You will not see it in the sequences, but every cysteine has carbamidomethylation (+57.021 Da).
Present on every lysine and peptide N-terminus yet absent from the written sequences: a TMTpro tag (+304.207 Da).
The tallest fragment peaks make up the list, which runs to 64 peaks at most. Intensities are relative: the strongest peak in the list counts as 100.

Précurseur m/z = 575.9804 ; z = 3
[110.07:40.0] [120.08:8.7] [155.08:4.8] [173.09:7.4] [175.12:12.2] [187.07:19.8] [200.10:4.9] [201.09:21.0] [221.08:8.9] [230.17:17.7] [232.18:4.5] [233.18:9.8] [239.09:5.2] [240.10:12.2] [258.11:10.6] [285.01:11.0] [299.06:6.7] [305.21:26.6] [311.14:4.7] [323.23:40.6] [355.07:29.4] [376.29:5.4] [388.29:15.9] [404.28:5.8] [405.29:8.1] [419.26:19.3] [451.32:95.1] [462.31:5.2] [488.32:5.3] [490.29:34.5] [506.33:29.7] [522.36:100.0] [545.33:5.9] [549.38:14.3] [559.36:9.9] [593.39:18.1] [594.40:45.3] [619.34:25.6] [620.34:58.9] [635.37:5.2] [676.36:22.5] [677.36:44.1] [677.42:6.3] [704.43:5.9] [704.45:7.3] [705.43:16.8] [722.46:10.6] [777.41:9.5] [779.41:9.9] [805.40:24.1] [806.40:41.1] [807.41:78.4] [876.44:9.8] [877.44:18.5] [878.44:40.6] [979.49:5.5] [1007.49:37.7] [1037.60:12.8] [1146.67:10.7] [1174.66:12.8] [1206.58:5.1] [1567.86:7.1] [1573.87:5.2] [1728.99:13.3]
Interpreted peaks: 240.10 = internal AEG-18, 258.11 = internal AEG, 305.21 = intact tag, 419.26 = b1, 451.32 = y1, 490.29 = b2, 522.36 = y2, 593.39 = y3, 619.34 = b3, 676.36 = b4, 704.43 = y4-17, 777.41 = a5, 805.40 = b5, 876.44 = b6
Candidate sequences: {"NAEGEAEQAAK": "almost certain"}
Error: +0.2 ppm
Bond coverage: 9 of 10
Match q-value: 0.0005
Precursor neutral mass: 1724.919 Da

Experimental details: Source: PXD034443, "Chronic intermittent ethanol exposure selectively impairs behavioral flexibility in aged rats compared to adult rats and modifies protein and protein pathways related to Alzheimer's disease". organism=Rattus norvegicus. The sample: material: hippocampus; time: young adult (8 weeks old at start); tmt mix: ethanol gavage and water gavage rats; fraction: 12. The peptides come from proteins digested with trypsin. MS instrument: Q Exactive HF.